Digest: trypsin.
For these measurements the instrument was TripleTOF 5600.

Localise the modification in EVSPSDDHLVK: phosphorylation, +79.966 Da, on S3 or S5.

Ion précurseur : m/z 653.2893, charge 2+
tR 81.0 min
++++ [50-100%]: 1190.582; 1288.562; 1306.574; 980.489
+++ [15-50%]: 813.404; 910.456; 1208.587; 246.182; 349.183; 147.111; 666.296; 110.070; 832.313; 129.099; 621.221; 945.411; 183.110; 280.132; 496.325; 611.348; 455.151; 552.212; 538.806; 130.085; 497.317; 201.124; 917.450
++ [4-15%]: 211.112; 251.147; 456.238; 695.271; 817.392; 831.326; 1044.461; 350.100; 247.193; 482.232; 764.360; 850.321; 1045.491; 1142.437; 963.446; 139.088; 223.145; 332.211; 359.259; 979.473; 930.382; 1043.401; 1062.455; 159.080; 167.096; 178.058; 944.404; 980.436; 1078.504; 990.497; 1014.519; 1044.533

The fragment evidence, y7 at 813.404 and y8 at 910.456, agrees with S3 but not with S5. The answer is S3, corresponding to EVS[Phospho]PSDDHLVK.

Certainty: confident, 99%
Assignments: 110.070 = immonium H | 130.085 = y1-NH3 | 147.111 = y1 | 201.124 = a2 | 246.182 = y2 | 359.259 = y3 | 455.151 = internal SDDH | 482.232 = b5-H3PO4 | 496.325 = y4 | 611.348 = y5 | 813.404 = y7 | 910.456 = y8 | 979.473 = y9-H3PO4